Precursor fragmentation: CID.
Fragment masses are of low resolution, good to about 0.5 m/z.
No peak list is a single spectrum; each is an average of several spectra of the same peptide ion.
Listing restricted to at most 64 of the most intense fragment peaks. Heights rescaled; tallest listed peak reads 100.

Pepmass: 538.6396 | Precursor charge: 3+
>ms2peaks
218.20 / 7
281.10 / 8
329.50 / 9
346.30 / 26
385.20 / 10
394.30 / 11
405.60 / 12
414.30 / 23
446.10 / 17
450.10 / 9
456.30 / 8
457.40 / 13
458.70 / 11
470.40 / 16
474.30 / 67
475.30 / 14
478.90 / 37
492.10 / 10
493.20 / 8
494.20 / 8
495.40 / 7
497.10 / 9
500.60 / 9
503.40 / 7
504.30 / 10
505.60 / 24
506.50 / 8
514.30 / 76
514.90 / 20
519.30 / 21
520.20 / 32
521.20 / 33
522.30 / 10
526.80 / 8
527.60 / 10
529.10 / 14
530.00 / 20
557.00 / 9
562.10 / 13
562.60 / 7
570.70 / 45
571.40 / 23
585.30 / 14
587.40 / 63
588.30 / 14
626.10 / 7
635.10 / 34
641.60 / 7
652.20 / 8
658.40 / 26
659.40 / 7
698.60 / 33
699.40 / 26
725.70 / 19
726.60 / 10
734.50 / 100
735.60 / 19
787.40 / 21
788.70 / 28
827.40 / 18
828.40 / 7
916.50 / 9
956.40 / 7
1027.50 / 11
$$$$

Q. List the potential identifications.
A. KAAAMANKELQTIPK
Match confidence: 0.90
Alternatives: n/a

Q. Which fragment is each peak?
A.
y8	956.40
y8++	478.90
y10++ +AN	571.40
b7	658.40
b10++ +KEL	514.90
b14++	734.50
b5-NH3	456.30
b7 13C	659.40